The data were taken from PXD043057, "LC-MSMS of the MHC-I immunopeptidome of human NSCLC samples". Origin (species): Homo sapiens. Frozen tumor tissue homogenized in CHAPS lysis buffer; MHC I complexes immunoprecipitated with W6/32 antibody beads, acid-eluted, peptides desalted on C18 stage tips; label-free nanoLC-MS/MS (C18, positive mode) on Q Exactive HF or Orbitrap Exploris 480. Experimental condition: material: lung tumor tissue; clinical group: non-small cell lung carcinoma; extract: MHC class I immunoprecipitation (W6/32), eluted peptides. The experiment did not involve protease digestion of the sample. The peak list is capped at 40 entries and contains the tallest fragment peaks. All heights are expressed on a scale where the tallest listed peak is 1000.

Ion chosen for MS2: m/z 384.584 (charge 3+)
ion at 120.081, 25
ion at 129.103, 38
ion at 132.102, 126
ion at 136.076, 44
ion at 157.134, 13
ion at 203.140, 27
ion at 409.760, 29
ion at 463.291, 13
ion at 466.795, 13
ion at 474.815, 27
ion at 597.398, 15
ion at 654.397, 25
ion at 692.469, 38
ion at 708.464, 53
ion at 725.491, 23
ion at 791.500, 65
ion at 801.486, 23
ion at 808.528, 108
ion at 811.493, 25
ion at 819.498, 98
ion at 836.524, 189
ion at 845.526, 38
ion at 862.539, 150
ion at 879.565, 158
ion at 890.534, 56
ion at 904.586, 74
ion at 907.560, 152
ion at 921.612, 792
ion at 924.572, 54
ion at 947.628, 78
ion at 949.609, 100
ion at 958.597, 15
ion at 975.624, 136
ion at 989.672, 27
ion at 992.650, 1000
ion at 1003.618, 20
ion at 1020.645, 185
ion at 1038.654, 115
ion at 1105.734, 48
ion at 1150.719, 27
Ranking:
* LPRGRKQLAL, probability 0.99
Mods: none
Bonds covered: 5 of 9
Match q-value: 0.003
From protein: Cytohesin-interacting protein (CYTIP, O60759)
Position in protein: 52-61
Precursor neutral mass: 1150.730 Da
Order not fixed by the main ion series: P2-K6
Peaks accounted for:
mz,ion
132.102,y1
203.140,y2
1038.654,y9
708.464,b6
836.524,b7
949.609,b8
1020.645,b9
924.572,y8-NH3
819.498,b7-NH3
409.760,b7-H2O^2
466.795,b8-NH3^2
1003.618,b9-NH3
808.528,a7
921.612,a8
992.650,a9